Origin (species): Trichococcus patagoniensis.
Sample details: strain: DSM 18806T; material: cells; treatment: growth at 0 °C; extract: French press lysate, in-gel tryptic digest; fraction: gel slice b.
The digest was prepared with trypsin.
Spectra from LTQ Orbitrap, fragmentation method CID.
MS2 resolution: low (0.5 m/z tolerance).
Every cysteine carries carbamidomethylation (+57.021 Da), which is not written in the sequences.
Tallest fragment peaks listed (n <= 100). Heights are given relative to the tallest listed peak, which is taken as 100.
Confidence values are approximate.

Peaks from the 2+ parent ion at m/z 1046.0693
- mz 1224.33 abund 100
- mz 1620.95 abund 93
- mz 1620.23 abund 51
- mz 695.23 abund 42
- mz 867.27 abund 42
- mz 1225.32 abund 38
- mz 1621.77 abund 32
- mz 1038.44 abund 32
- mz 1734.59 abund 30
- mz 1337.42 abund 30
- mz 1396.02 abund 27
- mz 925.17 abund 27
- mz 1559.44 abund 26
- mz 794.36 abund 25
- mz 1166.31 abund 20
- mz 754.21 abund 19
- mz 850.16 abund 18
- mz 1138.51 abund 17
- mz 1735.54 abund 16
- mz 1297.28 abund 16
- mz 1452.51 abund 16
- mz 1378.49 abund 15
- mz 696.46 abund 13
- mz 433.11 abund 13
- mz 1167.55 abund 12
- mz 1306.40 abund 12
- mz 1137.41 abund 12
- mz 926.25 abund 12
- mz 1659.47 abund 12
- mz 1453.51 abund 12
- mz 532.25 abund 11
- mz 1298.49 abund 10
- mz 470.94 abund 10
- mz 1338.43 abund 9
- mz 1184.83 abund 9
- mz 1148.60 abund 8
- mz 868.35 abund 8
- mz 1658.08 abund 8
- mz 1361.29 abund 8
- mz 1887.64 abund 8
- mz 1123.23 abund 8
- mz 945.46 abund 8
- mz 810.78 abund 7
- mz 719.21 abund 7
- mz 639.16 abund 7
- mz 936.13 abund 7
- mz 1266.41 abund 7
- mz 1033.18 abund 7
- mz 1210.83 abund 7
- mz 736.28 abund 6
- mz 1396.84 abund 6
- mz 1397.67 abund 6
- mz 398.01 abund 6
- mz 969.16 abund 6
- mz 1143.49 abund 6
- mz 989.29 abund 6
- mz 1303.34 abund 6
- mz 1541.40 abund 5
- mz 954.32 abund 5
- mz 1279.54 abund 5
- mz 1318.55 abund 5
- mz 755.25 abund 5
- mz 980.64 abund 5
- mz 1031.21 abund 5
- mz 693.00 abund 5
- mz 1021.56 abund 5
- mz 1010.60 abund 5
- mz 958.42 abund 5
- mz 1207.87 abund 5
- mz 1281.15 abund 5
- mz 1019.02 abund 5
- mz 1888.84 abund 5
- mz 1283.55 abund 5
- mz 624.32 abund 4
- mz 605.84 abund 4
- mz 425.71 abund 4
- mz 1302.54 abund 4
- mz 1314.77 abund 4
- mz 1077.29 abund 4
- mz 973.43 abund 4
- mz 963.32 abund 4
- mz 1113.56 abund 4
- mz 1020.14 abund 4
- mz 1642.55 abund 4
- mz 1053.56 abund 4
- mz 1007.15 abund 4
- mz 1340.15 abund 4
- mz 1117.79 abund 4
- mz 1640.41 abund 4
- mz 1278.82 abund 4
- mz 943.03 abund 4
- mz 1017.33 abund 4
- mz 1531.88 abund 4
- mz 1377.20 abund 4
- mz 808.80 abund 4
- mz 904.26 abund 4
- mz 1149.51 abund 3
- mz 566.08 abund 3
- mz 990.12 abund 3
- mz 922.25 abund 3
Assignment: ISGVNPADISVLMVYVTQGK
Estimated confidence: almost certain
Competing matches: -
Elemental formula: C93H155N23O29S | Monoisotopic mass: 2090.1082 Da | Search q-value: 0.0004 | From protein: tRNA uridine 5-carboxymethylaminomethyl modification enzyme MnmG (mnmG, A0A2T5IIG2) | Organism: Trichococcus patagoniensis | Residues the ladder does not order: S2-V4, P6-A7, T17-Q18, G19-K20
Peak identities: 433.11 is y4, 470.94 is b5, 532.25 is y5, 639.16 is b7, 695.23 is y6, 736.28 is b8-18, 754.21 is b8, 755.25 is b8+i, 794.36 is y7, 810.78 is y15(2+), 850.16 is b9-17, 867.27 is b9, 868.35 is b9+i, 925.17 is y8, 926.25 is y8+i, 936.13 is b10-18, 954.32 is b10, 989.29 is y19(2+), 1038.44 is y9, 1137.41 is y10, 1166.31 is b12, 1224.33 is y11, 1225.32 is y11+i, 1279.54 is b13-18, 1297.28 is b13, 1337.42 is y12, 1338.43 is y12+i, 1378.49 is b14-18, 1452.51 is y13, 1453.51 is y13+i, 1541.40 is b15-18, 1559.44 is b15, 1620.95 is y15, 1621.77 is y15+i, 1734.59 is y16, 1735.54 is y16+i, 1887.64 is b18, 1888.84 is b18+i